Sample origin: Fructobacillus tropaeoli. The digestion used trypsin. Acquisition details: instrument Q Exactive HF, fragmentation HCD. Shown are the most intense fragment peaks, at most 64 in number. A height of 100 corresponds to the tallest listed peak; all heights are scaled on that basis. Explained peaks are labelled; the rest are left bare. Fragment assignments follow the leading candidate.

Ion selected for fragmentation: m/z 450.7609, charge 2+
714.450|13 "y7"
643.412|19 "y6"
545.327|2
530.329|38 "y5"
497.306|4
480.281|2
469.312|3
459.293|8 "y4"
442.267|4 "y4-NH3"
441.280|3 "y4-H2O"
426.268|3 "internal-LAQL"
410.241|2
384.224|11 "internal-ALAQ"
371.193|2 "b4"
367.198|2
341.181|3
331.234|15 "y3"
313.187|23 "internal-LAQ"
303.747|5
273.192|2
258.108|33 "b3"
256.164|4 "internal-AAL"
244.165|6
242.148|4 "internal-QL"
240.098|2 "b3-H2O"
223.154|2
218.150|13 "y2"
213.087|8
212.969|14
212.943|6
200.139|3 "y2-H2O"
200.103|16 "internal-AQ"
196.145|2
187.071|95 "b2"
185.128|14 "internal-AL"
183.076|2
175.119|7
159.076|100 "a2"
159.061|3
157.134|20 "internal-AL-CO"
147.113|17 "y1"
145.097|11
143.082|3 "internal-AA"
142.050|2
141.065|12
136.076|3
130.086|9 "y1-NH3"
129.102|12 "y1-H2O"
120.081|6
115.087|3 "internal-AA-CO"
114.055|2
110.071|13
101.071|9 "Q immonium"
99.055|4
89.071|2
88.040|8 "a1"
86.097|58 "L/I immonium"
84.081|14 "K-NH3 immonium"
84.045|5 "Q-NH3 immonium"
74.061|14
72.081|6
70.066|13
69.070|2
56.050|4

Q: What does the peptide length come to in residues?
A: A total of 9 residues.

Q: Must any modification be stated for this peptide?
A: Negative.

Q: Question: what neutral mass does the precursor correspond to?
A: 899.507 Da, found by subtracting 1.00728 from the m/z and multiplying the difference by 2.

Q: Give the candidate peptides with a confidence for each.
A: DAALAQLAK, 99%

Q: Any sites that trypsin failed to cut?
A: No missed cleavages.

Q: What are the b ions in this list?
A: b2, b3 and b4.

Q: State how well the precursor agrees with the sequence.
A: With a calculated m/z of 450.7611, the error comes to -0.4 ppm.

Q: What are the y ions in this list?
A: y1, y2, y3, y4, y5, y6 and y7.